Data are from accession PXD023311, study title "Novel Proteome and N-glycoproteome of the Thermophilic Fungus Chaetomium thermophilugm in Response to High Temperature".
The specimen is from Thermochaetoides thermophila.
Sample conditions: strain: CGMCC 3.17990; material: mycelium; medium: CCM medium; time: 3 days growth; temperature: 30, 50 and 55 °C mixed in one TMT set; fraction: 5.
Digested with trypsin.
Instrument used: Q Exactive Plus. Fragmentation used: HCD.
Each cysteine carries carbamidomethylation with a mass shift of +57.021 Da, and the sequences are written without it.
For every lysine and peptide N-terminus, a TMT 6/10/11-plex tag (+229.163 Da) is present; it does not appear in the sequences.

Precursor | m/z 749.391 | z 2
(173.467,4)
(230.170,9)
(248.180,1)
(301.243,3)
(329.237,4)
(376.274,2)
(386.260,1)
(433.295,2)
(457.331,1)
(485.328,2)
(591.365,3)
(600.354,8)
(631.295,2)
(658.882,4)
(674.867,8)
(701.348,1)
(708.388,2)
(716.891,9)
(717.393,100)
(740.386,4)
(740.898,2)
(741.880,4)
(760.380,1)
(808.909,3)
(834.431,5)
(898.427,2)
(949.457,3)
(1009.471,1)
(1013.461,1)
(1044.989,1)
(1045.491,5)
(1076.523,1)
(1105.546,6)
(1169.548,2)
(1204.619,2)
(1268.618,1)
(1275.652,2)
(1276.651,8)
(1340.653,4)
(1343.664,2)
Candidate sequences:
- VGVDCM[Oxidation]GTGK	99%
Modifications: oxidation on M6; Chemical formula: C56[13C]8H110N14[15N]2O20S2; Matched intensity: 70%; Bonds covered: 8 of 9; Protein's organism: Chaetomium thermophilum; Precursor neutral mass: 1496.767 Da; Order not fixed by the main ion series: G7-T8
Fragment annotation:
376.27  y1
433.30  y2
591.37  y4
898.43  y6
1013.46  y7
1169.55  y9
329.24  b1
386.26  b2
485.33  b3
600.35  b4
760.38  b5
834.43  y6-CH4SO
949.46  y7-CH4SO
1105.55  y9-CH4SO
301.24  a1
457.33  a3
717.39  precursor-CH4SO++
740.39  precursor-H2O++
230.17  whole tag